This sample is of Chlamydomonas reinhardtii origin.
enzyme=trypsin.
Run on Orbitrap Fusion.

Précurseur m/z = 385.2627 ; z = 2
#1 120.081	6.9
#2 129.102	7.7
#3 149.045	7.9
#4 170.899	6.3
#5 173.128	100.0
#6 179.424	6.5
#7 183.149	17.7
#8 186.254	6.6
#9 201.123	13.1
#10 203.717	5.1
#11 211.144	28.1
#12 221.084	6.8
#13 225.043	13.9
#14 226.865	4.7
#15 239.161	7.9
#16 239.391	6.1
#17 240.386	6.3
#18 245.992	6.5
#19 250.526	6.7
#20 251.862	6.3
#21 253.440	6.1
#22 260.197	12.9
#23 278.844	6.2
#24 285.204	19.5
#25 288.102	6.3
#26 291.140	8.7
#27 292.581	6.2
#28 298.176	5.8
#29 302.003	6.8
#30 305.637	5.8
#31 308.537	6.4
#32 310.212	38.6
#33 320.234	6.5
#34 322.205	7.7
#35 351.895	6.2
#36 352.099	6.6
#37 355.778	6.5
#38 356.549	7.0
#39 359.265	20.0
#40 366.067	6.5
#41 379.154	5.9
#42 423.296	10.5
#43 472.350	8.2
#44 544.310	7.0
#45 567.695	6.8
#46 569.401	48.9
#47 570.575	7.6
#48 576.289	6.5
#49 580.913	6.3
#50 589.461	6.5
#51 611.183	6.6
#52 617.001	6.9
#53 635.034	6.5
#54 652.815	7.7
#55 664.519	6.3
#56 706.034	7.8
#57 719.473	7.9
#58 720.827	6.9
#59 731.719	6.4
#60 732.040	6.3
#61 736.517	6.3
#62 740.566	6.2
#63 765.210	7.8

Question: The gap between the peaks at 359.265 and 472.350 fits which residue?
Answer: gap=113.085; residue=leucine or isoleucine (L/I); residue mass=113.084

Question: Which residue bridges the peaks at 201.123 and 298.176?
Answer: Measured gap 97.053 versus residue mass 97.053: a match to proline (P).

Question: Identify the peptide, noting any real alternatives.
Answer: SLPLVLK
Probability correct: 95%

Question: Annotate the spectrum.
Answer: 129.102 y1-H2O, 173.128 a2, 201.123 b2, 260.197 y2, 285.204 y5++, 298.176 b3, 310.212 int PLV, 359.265 y3, 423.296 int LPLV, 472.350 y4, 569.401 y5